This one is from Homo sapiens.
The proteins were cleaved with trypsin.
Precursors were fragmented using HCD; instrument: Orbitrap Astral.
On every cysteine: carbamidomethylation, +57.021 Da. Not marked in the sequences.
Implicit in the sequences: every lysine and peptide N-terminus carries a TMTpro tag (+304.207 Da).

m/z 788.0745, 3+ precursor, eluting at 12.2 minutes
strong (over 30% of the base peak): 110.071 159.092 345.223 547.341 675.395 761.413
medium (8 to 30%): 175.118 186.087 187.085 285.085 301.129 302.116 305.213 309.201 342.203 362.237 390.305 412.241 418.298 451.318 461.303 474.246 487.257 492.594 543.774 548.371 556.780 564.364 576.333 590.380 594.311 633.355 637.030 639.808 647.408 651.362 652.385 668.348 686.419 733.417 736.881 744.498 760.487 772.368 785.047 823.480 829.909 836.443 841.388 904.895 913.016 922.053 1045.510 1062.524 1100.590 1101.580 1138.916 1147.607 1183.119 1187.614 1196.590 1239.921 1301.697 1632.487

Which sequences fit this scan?
GVDGQWDLSNYHLLDLGR
How sure: confident, 99%

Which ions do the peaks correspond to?
110.071  H immonium
159.092  W immonium
175.118  y1+
305.213  intact tag
342.203  int(LLD)
345.223  y3+
362.237  b1+
412.241  y7++
461.303  b2+
576.333  b3+
594.311  y10++
633.355  b4+
686.419  y6+
733.417  a5+
761.413  b5+
823.480  y7+
829.909  b12-H2O++
1045.510  b7-NH3+
1062.524  b7+
1100.590  y9+
1187.614  y10+

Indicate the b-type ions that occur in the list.
b1, b2, b3, b4, b5 and b7.

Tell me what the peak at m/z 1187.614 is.
m/z 1187.614: y10+, the last 10 residues (SNYHLLDLGR), charge 1+.

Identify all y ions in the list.
y1, y3, y6, y7, y9 and y10.

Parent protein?
C-Jun-amino-terminal kinase-interacting protein 4 (SPAG9, O60271), residues 1028 to 1045.